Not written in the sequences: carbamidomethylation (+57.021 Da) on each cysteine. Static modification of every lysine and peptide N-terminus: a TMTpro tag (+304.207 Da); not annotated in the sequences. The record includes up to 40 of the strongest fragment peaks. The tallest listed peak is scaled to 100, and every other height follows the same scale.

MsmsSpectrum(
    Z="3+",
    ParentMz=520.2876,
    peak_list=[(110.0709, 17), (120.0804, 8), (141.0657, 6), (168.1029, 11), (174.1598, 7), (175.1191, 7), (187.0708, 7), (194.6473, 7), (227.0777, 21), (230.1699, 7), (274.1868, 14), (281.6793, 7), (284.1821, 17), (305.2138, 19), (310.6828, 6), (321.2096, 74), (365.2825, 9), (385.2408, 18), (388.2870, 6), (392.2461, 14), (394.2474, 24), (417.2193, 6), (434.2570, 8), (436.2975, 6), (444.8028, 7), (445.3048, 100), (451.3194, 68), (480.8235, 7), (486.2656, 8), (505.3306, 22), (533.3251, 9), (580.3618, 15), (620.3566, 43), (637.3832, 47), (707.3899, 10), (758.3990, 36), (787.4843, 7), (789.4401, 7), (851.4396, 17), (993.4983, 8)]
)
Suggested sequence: SLDSSGAGEK - 90%
PTMs: only the fixed ones; Elemental formula: C53[13C]14H113N13[15N]4O24; Monoisotopic mass: 1557.8495 Da; Precursor error: -5.5 ppm; Explained intensity: 36%; Cleavages seen: 8 of 9; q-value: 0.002; Organism: Rattus norvegicus; Neutral mass: 1557.841 Da; Order taken from the database: S5-G6
Peak annotations: y1 = 451.3194; y2 = 580.3618; y3 = 637.3832; b1 = 392.2461; b2 = 505.3306; b3 = 620.3566; b4 = 707.3899; b6 = 851.4396; y2-H2O^2 = 281.6793; y3-NH3^2 = 310.6828; cleaved tag = 305.2138

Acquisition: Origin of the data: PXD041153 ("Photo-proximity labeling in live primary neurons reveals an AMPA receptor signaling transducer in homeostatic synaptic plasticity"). Sample species: Rattus norvegicus. The sample: material: primary neurons. Cleavage enzyme: trypsin. Instrument of acquisition: Orbitrap Exploris 480. These are deconvoluted peaks, so an ion of higher charge, the precursor included, can appear at its 1+ m/z.